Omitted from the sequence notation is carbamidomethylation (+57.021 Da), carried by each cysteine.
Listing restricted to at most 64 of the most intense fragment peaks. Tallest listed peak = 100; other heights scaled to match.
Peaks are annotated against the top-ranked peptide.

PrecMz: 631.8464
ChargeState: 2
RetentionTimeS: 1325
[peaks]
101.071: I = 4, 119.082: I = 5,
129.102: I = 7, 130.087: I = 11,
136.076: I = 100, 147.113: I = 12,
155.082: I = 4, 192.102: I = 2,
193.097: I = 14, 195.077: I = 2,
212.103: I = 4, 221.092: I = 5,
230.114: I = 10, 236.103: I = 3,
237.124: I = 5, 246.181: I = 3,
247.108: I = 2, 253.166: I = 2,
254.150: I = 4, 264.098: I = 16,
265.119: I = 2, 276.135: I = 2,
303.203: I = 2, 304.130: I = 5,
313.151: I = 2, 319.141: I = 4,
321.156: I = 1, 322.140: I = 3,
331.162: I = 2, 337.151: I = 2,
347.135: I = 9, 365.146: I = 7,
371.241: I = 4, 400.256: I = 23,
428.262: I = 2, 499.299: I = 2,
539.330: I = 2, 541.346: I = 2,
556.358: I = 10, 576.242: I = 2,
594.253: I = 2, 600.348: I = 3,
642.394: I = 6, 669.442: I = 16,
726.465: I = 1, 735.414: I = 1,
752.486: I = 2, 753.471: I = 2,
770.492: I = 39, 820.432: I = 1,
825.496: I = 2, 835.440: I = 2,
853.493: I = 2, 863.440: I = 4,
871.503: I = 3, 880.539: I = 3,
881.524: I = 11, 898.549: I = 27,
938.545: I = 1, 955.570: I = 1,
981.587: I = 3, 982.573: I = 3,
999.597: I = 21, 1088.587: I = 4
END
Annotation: y1 (147.113) | y2 (246.181) | y3 (303.203) | y4 (400.256) | y5 (556.358) | y6 (669.442) | y7 (770.492) | y8 (898.549) | y9 (999.597) | b2 (264.098) | b3 (365.146) | b5 (594.253) | b7 (863.440) | y1-H2O (129.102) | y1-NH3 (130.087) | y5-NH3 (539.330) | y7-H2O (752.486) | y8-H2O (880.539) | y8-NH3 (881.524) | y9-H2O (981.587) | y9-NH3 (982.573) | b3-H2O (347.135) | b5-H2O (576.242) | a2 (236.103) | a3 (337.151) | a7 (835.440) | int PG (155.082) | int TQ-H2O (212.103) | int TQ (230.114) | int YT-CO (237.124) | int YT-H2O (247.108) | int PGV (254.150) | int YT (265.119) | int TQT-H2O (313.151) | int TQT (331.162) | int TLR (371.241) | int QTLR (499.299) | Imm-Q (101.071) | Imm-Y (136.076)
Assignment: [+43.0058]-GYTQTLRPGVK
Probability: 99%
Elemental formula: C55H91N17O17; Precursor error: +0.3 ppm; Backbone bonds with an ion: 9 of 10; Neutral mass: 1261.678 Da; Order not shown by the fragments: G1-Y2

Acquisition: The material is from Homo sapiens. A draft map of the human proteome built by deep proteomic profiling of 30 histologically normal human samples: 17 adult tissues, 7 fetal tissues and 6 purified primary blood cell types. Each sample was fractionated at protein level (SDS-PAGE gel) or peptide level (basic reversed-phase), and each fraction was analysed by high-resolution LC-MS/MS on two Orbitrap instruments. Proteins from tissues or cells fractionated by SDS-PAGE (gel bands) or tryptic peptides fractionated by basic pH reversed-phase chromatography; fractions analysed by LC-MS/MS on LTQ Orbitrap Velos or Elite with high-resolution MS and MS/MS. Sample conditions: clinical group: histologically normal; time: adult; material: monocytes; extract: basic reversed-phase peptide fractionation; method: basic reversed-phase fractionation, LTQ Orbitrap Velos; fraction: 14. The fragments were produced by HCD.